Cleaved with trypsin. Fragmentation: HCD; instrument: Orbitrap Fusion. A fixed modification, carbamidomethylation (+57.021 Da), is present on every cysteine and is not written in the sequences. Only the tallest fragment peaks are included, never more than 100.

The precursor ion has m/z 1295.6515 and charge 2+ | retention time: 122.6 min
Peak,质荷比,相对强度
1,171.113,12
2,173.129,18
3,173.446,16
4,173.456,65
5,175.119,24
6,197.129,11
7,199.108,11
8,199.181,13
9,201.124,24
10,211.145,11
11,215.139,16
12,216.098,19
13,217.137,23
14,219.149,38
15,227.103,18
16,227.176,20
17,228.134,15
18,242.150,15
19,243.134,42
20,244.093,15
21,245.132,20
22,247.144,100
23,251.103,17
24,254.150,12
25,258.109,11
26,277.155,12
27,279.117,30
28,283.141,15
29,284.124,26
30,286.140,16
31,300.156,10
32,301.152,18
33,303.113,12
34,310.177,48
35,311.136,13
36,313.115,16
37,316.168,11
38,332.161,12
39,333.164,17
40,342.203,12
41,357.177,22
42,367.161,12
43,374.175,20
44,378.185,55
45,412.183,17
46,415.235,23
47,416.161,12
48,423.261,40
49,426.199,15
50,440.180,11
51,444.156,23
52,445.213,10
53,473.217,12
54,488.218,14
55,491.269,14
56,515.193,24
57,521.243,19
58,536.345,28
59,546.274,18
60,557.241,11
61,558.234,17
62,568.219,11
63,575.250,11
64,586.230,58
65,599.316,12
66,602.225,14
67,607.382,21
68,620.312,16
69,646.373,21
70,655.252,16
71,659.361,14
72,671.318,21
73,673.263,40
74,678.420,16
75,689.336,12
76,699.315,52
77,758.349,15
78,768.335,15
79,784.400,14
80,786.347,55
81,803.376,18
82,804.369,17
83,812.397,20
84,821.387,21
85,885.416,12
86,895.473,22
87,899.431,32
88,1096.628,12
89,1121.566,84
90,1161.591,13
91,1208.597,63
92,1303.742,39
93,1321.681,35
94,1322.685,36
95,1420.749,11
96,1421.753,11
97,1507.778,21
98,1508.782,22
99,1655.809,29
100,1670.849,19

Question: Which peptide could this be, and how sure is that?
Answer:
  VFMLENSVYSVISPEGCAAILYK, probability 99%

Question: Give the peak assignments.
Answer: y(2) = 310.177, y(3) = 423.261, y(4) = 536.345, y(5) = 607.382, y(6) = 678.420, y(8) = 895.473, y(10) = 1121.566, y(11) = 1208.597, y(12) = 1321.681, y(13) = 1420.749, y(14) = 1507.778, y(15) = 1670.849, b(2) = 247.144, b(3) = 378.185, b(4) = 491.269, b(5) = 620.312, b(7) = 821.387, b(7)-H2O = 803.376, a(2) = 219.149, NSV-H2O internal = 283.141, PEG internal = 284.124, NSV internal = 301.152, CAA internal = 303.113, LEN internal = 357.177, MLE internal = 374.175, PEGC internal = 444.156, MLEN internal = 488.218, PEGCA internal = 515.193, FMLE internal = 521.243, PEGCAA internal = 586.230, y(12) isotope = 1322.685, y(13) isotope = 1421.753, y(14) isotope = 1508.782